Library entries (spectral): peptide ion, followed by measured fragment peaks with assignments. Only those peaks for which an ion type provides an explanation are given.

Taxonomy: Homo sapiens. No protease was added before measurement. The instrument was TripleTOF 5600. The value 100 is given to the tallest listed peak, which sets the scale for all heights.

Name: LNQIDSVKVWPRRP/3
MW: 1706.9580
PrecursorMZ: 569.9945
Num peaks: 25
200.140 10 a2
228.135 11 b2
339.165 13 b3-NH3
356.193 19 b3
508.292 19 y4-NH3
562.840 45 y9++
564.311 14 p-NH3+++
620.354 68 y10++
676.897 76 y11++
694.384 19 y5-NH3
711.419 12 y5
732.410 25 y12-NH3++
789.440 13 y13-NH3++
793.446 19 y6-NH3
797.952 36 y13++
921.549 12 y7-NH3
938.579 13 y7
1124.672 23 y9
1222.671 14 y10-NH3
1352.748 32 y11
1462.833 15 y12-H2O
1480.831 100 y12
1577.834 11 y13-NH3
1594.923 20 y13
1707.969 21 p
Reliability: near certain, 99%

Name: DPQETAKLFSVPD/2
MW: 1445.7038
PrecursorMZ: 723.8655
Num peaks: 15
231.100 100 y2
355.169 14 int(PQE)
470.194 16 b4
553.231 26 b5-H2O
571.239 31 b5
624.273 13 b6-H2O
642.267 13 b6
960.509 15 y9-NH3
1030.519 17 b9
1099.564 15 b10-H2O
1106.579 15 y10
1117.556 22 b10
1198.615 19 b11-H2O
1216.624 16 b11
1313.683 14 b12
Reliability: near certain, 99%

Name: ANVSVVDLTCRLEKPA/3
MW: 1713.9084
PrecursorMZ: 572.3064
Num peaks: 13
186.090 64 b2
187.109 100 y2
285.162 23 b3
622.828 22 y11++
715.885 59 y13++
765.431 78 y14++
917.488 52 y8
1030.579 28 y9
1145.585 29 y10
1244.676 74 y11
1343.744 66 y12
1430.774 60 y13
1529.887 40 y14
Reliability: very likely, 90%

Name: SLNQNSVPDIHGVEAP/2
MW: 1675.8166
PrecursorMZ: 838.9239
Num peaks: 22
110.070 19 H immonium
173.126 33 a2
187.106 18 y2
201.122 28 b2
294.152 15 int(HGV)
315.165 19 b3
326.170 12 int(PDI)
423.200 22 int(DIHG)
443.224 22 b4
463.233 33 int(PDIH)
520.257 29 int(PDIHG)
609.307 29 y6
619.323 51 int(PDIHGV)
722.376 16 y7
725.350 13 b7-H2O
781.387 14 b15++
819.401 77 y8-H2O
934.460 100 y9
1033.556 13 y10
1120.570 17 y11
1234.599 15 y12
1543.768 17 b15-H2O
Reliability: near certain, 99%

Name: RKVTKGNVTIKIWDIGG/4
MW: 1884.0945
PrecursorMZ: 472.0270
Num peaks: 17
133.058 78 y2
159.090 24 W immonium
485.308 7 b4
547.325 54 b14+++
549.345 13 b10++
604.023 7 b16+++
613.410 9 b5
883.536 12 b8
966.564 14 b9-H2O
1097.703 6 b10
1225.778 20 b11
1338.850 18 b12
1524.933 22 b13
1621.994 38 b14-H2O
1639.970 13 b14
1753.039 100 b15
1810.023 18 b16
Reliability: near certain, 99%